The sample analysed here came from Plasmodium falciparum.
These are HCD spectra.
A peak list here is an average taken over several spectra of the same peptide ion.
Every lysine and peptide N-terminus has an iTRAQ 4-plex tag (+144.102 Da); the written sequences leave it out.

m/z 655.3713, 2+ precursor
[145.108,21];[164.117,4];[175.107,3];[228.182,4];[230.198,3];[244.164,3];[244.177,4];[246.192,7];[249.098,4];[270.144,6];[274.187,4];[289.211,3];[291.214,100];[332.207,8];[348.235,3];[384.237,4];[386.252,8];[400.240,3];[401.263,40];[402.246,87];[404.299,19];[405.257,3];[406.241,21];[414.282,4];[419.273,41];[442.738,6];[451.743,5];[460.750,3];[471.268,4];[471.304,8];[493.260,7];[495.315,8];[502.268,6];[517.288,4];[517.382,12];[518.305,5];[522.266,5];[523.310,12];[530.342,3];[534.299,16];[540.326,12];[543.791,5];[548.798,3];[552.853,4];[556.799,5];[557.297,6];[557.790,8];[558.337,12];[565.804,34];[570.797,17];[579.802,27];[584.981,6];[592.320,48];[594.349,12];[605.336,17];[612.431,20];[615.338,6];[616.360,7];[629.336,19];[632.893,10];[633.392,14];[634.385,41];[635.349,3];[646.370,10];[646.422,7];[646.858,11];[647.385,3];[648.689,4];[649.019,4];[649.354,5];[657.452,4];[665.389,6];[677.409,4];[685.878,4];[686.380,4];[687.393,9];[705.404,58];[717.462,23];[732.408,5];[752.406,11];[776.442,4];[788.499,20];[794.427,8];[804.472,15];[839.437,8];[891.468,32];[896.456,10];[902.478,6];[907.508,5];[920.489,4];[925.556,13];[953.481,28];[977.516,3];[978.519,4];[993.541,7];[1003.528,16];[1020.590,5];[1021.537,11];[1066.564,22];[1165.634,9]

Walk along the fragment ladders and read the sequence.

Precursor neutral mass is 1308.728 Da (m/z 655.3713, charge state 2+).

In the y series, reading runs from the C-terminus and begins at water plus a proton (19.018):
y1 291.214: +272.196 = K(+144.10)
y2 419.273: +128.059 = Q
y3 534.299: +115.026 = D
y4 605.336: +71.037 = A
y5 752.406: +147.070 = F
y6 839.437: +87.031 = S
y7 896.456: +57.019 = G
y8 953.481: +57.025 = G
y9 1066.564: +113.083 = L/I
Last y ion to MH+: 243.17 = V with the terminal +144.10

b ions read from the N-terminal end; the starting point is a proton (1.007):
b1 244.177: +243.170 = V with the terminal +144.10
b3 414.282: +170.105 = a gap that could be A + V, or G + L/I
b4 471.304: +57.022 = G
b5 558.337: +87.033 = S
b6 705.404: +147.067 = F
b7 776.442: +71.038 = A
b8 891.468: +115.026 = D
Final b -> MH+ less water: 400.26 = a gap that could be K(+144.10) + Q

Match = VLGGSFADQK, mass (calc.) = 1308.728 Da. The mass differences alone cannot distinguish L from I.

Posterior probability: 99%
Identified fragments:
291.21 → y1
402.25 → y2-17
705.40 → b6
419.27 → y2
401.26 → y2-18
891.47 → b8
953.48 → y8
1066.56 → y9
145.11 → tag ion
605.34 → y4
534.30 → y3
540.33 → b5-18
558.34 → b5
752.41 → y5
646.86 → parent-17(2+)
896.46 → y7
646.37 → parent-18(2+)
687.39 → b6-18
471.30 → b4
839.44 → y6
244.18 → b1
776.44 → b7
414.28 → b3
274.19 → y1-17
677.41 → a6
530.34 → a5